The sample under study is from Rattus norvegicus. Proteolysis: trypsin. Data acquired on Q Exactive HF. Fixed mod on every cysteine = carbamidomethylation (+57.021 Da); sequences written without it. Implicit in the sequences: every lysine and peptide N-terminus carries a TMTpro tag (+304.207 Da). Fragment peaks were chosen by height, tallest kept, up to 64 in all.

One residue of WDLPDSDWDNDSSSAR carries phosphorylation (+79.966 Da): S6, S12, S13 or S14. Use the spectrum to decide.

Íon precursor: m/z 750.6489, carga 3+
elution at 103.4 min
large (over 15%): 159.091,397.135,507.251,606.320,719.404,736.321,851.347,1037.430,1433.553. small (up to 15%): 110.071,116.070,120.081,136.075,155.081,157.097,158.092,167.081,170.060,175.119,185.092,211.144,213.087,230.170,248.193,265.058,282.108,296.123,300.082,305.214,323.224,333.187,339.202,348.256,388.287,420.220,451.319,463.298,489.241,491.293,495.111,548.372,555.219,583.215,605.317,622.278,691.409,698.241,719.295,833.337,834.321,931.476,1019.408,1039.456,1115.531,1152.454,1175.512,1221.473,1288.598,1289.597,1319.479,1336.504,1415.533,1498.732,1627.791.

y5 at 507.251, y7 at 736.321 and y8 at 851.347: consistent with S6, not with S12. Localization to S6 is in line with y5 at 507.251, y7 at 736.321 and y8 at 851.347; localization to S13 is not. For y5 at 507.251, y7 at 736.321 and y8 at 851.347, S6 gives a match and placement on S14 gives none. S6 is the site: WDLPDS[Phospho]DWDNDSSSAR.

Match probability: 99%
Ions assigned:
  175.119 y1
  333.187 y3
  420.220 y4
  507.251 y5
  622.278 y6
  736.321 y7
  851.347 y8
  1037.430 y9
  1152.454 y10
  491.293 b1
  606.320 b2
  719.404 b3
  931.476 b5
  158.092 y1-NH3
  489.241 y5-H2O
  719.295 y7-NH3
  833.337 y8-H2O
  834.321 y8-NH3
  1019.408 y9-H2O
  1221.473 y11-H3PO4
  1336.504 y12-H3PO4
  1433.553 y13-H3PO4
  1115.531 b7-H3PO4
  463.298 a1
  691.409 a3
  185.092 internal-PD-CO
  211.144 internal-LP
  213.087 internal-PD
  495.111 internal-PDS[Phospho]D
  159.091 Imm-W
  305.214 tag ion